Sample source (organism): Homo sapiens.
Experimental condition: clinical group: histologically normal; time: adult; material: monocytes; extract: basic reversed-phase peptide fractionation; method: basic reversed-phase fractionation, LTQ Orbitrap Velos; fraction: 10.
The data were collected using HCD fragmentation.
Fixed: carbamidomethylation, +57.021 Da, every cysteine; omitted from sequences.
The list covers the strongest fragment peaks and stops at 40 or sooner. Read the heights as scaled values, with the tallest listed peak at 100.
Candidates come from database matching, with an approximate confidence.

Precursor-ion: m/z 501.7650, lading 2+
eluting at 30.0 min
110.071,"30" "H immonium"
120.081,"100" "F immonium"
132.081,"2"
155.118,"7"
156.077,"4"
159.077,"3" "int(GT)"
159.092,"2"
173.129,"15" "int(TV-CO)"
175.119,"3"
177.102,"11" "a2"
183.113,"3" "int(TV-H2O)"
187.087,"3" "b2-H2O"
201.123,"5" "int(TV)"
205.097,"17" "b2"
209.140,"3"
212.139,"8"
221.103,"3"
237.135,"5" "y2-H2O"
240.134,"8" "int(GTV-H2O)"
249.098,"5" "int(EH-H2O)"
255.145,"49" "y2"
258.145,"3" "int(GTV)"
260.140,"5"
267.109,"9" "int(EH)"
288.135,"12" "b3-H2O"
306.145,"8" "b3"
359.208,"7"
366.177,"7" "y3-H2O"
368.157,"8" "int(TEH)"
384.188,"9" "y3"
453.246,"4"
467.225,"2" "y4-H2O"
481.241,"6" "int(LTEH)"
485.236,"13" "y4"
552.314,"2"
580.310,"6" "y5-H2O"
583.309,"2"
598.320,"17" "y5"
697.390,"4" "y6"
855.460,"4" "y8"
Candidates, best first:
1. FGTVLTEHV: very high
Mods: none
Calculated monoisotopic mass: 1001.5182 Da
Observed mass: 1001.515 Da
Order taken from the database: H8-V9